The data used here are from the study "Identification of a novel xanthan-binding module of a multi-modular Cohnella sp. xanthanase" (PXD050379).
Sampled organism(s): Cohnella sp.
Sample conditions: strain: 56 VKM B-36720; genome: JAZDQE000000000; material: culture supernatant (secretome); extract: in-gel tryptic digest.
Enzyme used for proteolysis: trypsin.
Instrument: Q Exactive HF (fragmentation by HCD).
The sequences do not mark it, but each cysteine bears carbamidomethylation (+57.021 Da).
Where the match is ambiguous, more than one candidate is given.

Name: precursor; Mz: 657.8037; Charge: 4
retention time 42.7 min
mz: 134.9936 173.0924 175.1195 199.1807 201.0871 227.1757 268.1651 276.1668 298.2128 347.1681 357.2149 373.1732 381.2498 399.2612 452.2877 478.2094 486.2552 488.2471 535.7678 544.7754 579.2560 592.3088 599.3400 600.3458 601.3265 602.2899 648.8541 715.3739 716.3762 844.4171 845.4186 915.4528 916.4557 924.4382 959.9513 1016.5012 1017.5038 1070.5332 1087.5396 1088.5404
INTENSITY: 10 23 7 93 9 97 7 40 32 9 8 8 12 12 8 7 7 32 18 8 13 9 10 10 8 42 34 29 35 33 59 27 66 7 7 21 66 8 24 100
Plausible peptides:
- RLETTCIYVTHDQTEAMTMGDR	90%
Formula: C107H174N32O39S3
Monoisotopic mass: 2627.1778 Da
Precursor error: +3.0 ppm
Bond coverage: 7 of 21
Neutral mass: 2627.186 Da
Order not shown by the fragments: R1-T5, C6-E15, G20-D21
Ion assignments: y_5 (579.2560) | y_3 (347.1681) | b_5 (601.3265) | y_1 (175.1195) | b_16++ (959.9513) | b_15++ (924.4382) | y_4 (478.2094)
Another precursor seems to contribute: LLATAEINPDTR [z=2] - b_2 (227.1757) | y_2 (276.1668) | b_3 (298.2128) | b_4 (399.2612) | y_4 (488.2471) | b_6 (599.3400) | y_5 (602.2899) | y_6 (715.3739) | y_7 (844.4171) | y_8 (915.4528) | y_9 (1016.5012) | y_10 (1087.5396)